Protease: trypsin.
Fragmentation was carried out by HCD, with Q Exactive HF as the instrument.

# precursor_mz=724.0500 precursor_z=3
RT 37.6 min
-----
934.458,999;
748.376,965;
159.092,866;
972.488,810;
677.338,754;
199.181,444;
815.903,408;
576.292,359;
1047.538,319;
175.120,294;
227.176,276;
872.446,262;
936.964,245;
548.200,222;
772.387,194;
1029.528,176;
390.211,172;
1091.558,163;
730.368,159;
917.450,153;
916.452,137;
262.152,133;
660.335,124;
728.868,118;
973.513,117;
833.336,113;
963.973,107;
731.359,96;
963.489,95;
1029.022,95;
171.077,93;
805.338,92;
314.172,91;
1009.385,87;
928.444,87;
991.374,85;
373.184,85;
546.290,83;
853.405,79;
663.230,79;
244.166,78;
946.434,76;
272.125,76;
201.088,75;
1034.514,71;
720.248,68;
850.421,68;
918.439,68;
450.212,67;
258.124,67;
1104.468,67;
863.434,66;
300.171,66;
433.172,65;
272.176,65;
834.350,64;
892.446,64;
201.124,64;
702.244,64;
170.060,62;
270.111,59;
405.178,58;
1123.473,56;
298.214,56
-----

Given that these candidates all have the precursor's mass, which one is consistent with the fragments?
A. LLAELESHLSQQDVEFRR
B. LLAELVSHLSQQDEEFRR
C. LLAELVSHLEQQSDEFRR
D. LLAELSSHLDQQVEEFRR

The answer is LLAELSSHLDQQVEEFRR, option D.

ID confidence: confident
Peak assignments: 175.12 is y1; 199.18 is a2; 227.18 is b2; 298.21 is b3; 314.17 is internal LAE; 546.29 is y8(2+); 660.34 is y10(2+); 728.87 is y11(2+); 772.39 is y12(2+); 815.90 is y13(2+); 863.43 is y14-18(2+); 872.45 is y14(2+); 928.44 is y15-17(2+); 936.96 is y15(2+); 963.49 is y7; 963.97 is y16-17(2+); 972.49 is y16(2+); 1029.02 is y17(2+); 1029.53 is y17(2+)+i; 1091.56 is y8